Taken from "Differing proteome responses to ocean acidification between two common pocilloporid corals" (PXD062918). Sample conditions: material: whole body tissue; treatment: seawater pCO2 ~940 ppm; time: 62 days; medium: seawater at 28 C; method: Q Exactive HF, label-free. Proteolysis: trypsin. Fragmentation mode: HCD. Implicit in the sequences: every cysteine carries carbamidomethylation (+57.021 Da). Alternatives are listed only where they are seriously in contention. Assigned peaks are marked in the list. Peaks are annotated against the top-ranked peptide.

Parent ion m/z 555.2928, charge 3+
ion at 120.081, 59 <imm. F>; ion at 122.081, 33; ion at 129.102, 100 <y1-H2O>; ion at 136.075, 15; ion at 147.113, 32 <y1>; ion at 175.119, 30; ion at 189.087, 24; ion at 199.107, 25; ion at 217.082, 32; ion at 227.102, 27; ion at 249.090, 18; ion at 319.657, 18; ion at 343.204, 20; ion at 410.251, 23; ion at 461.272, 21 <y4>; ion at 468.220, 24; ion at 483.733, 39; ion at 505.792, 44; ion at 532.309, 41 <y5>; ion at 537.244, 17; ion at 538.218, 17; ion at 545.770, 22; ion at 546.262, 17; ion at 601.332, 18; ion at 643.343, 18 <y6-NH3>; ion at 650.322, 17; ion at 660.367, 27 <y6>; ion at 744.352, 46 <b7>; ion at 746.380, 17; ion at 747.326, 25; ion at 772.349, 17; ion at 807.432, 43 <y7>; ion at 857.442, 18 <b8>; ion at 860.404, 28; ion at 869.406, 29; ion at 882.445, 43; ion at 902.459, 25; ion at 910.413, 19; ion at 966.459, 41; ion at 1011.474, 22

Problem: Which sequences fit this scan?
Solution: ATKEAQDLFQAGEKK
P(correct): 99%
Could also be: nothing close

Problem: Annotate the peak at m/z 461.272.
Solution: m/z 461.272 = y4; the last 4 residues (GEKK), charge 1+.

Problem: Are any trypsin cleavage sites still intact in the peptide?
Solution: The number of missed sites is 2: after K3 and K14.